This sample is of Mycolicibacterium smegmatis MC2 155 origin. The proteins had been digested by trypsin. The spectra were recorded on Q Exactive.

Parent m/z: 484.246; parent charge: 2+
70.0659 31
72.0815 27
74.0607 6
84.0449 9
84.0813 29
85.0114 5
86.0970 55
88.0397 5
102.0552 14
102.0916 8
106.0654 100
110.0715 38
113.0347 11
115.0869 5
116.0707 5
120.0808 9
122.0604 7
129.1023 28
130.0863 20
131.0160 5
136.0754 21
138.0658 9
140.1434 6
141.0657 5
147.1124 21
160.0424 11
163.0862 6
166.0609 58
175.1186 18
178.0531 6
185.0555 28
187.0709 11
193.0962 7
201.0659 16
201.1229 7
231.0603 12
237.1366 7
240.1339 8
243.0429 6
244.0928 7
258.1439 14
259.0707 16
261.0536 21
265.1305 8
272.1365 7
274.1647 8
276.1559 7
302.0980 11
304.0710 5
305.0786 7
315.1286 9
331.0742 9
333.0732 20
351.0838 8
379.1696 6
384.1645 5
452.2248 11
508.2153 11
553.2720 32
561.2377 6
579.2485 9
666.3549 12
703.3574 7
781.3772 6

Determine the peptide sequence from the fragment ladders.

The neutral mass of the precursor (m/z 484.246, 2+) is 966.477 Da.

In the y series, reading runs from the C-terminus and begins at water plus a proton (19.018):
y1 147.1124: +128.0946 = K
y2 276.1559: +129.0435 = E
y? 703.3574: +427.2015 = a stretch of undetermined residues
From the final y ion to the whole peptide (MH+): 264.13 = a gap that fits T + Y (order open)

b series, read from the N-terminus, starting from a proton (1.007):
b1 166.0609: +165.0536 = H with the terminal +27.99
b2 265.1305: +99.0696 = V
b3 379.1696: +114.0391 = N
b4 508.2153: +129.0457 = E
b5 579.2485: +71.0332 = A
Last b ion to MH+ minus water: 370.23 = a stretch of undetermined residues

b 579.2485 plus y 276.1559 differs from the neutral mass plus two protons by 113.09 = L/I

Record: peptide [+27.9949]-HVNEALEK, matched; mass 966.477 Da, calculated. The steps do not tell L from I, so the letters chosen there are not shown by the ladders.

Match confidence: probable, 90%
Assigned peaks:
147.1124 → y1
276.1559 → y2
703.3574 → y6
166.0609 → b1
265.1305 → b2
379.1696 → b3
508.2153 → b4
579.2485 → b5
129.1023 → y1-18
130.0863 → y1-17
258.1439 → y2-18
561.2377 → b5-18
138.0658 → a1
237.1366 → a2
315.1286 → int NEA
72.0815 → imm. V
84.0449 → imm. E-18
84.0813 → imm. K-17
86.0970 → imm. L/I
102.0552 → imm. E
110.0715 → imm. H